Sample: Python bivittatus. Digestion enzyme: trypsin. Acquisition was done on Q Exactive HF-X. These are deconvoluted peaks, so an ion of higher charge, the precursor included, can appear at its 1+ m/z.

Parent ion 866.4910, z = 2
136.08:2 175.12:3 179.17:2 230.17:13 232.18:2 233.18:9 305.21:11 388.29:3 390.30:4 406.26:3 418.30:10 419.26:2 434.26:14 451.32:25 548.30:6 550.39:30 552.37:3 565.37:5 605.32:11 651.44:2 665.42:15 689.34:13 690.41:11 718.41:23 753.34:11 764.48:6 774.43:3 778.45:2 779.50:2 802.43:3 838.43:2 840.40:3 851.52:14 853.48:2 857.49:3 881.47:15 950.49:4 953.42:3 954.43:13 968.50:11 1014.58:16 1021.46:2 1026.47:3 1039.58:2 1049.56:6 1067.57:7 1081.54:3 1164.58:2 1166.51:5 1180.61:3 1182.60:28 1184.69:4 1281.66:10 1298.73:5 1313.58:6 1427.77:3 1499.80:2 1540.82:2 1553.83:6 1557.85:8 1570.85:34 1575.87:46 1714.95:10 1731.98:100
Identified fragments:
* 451.32 = y1
* 550.39 = y2
* 665.42 = y3
* 764.48 = y4
* 851.52 = y5
* 1014.58 = y6
* 1184.69 = y8
* 1298.73 = y9
* 434.26 = b1
* 548.30 = b2
* 605.32 = b3
* 718.41 = b4
* 881.47 = b5
* 968.50 = b6
* 1067.57 = b7
* 1182.60 = b8
* 1281.66 = b9
* 950.49 = b6-H2O
* 1049.56 = b7-H2O
* 1164.58 = b8-H2O
* 406.26 = a1
* 690.41 = a4
* 853.48 = a5
* 1039.58 = a7
* 857.49 = parent-H2O^2+
* 1731.98 = parent
* 136.08 = imm(Y)
* 305.21 = tag ion
Rank 1: (tmtpro)-ENGIYSVDVK(tmtpro) (99%)
Elemental formula: C65[13C]14H128N14[15N]4O24
Theoretical neutral mass: 1730.9700 Da
Intensity explained: 61%
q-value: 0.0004
Protein match: Filamin-A isoform X1 (FLNA, A0A9F2N943)
Residues: 2404-2413
Species: Python bivittatus
Observed mass: 1730.967 Da
Order not fixed by the main ion series: none